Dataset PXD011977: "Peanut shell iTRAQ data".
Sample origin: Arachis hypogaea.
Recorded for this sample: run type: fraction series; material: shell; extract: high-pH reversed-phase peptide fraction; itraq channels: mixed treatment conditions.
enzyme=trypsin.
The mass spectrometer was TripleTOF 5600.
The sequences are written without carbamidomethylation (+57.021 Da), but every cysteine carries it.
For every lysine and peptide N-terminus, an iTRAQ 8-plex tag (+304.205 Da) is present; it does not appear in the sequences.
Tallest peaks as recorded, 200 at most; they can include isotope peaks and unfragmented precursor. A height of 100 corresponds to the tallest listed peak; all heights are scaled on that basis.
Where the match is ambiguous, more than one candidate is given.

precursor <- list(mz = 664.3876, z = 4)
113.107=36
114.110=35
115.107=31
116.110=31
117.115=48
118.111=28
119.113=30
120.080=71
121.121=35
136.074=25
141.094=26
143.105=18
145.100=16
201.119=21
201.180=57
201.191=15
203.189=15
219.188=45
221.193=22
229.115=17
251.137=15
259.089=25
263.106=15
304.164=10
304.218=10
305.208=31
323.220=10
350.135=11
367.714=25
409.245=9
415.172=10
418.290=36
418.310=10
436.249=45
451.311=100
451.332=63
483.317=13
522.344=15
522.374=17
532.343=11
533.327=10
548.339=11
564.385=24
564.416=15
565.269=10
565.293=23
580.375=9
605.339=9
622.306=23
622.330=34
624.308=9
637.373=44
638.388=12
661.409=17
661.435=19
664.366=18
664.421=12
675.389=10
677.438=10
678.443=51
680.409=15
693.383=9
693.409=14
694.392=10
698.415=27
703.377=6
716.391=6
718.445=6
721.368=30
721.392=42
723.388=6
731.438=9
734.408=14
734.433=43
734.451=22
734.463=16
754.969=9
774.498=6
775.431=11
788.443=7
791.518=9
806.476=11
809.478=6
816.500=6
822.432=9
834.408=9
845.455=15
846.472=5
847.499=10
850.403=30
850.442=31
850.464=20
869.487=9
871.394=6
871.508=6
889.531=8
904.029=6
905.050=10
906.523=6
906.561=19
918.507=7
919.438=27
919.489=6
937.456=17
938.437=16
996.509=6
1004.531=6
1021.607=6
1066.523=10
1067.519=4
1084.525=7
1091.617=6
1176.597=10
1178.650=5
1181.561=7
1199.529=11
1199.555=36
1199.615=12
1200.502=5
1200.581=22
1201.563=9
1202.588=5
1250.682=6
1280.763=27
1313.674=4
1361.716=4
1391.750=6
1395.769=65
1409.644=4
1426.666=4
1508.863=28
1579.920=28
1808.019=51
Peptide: IKDSLDDLALDIPN(deam)AK (99%)
Elemental formula: C97[13C]21H200N27[15N]3O37; Explained intensity: 33%; Backbone bonds with an ion: 11 of 15; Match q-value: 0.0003; Order not shown by the fragments: K2-D3, S4-D6, L10-D11
What each peak is:
* 113.107 = reporter
* 114.110 = reporter
* 115.107 = reporter
* 116.110 = reporter
* 117.115 = reporter
* 118.111 = reporter
* 119.113 = reporter
* 121.121 = reporter
* 305.208 = cleaved tag
* 367.714 = y4++
* 418.290 = b1+
* 451.311 = y1+
* 483.317 = b3++
* 522.344 = y2+
* 637.373 = y3+
* 734.433 = y4+
* 845.455 = y13++
* 847.499 = y5+
* 1280.763 = b6+
* 1395.769 = b7+
* 1508.863 = b8+
* 1579.920 = b9+
* 1808.019 = b11+